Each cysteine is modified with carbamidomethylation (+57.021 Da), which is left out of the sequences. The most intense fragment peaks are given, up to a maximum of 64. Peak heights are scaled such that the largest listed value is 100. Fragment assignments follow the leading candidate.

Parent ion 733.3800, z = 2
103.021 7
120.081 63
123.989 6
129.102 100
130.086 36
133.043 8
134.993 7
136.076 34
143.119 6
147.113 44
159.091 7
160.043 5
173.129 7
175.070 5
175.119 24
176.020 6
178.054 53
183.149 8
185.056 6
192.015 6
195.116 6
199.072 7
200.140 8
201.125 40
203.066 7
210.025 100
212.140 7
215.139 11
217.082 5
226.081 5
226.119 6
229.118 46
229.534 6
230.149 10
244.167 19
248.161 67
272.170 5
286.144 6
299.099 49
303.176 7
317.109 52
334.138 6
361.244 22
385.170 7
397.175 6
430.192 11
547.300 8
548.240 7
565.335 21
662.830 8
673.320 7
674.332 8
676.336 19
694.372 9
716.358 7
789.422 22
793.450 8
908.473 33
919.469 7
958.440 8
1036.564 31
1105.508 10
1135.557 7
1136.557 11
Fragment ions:
  147.113 y1
  248.161 y2
  361.244 y3
  565.335 y5
  694.372 y6
  793.450 y7
  908.473 y8
  1036.564 y9
  203.066 b2
  317.109 b3
  430.192 b4
  673.320 b6
  958.440 b9
  1105.508 b10
  129.102 y1-18
  130.086 y1-17
  230.149 y2-18
  185.056 b2-18
  299.099 b3-18
  175.070 a2
  201.125 int(VE-28)
  215.139 int(LT)
  229.118 int(VE)
  334.138 int(EGF)
  120.081 Imm-F
Top candidate: N[Deamidated]SNLKDVEGFLTK, probable, 95%
Mods: deamidation on N1; Calculated mass: 1464.7460 Da; Error: -0.4 ppm; Backbone bonds with an ion: 11 of 12; Source protein: Dynein axonemal heavy chain 1 (DNAH1, Q9P2D7); Order not fixed by the main ion series: N1-S2

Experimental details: The sample comes from Homo sapiens. The sample was digested using trypsin. Fragmentation was done with HCD.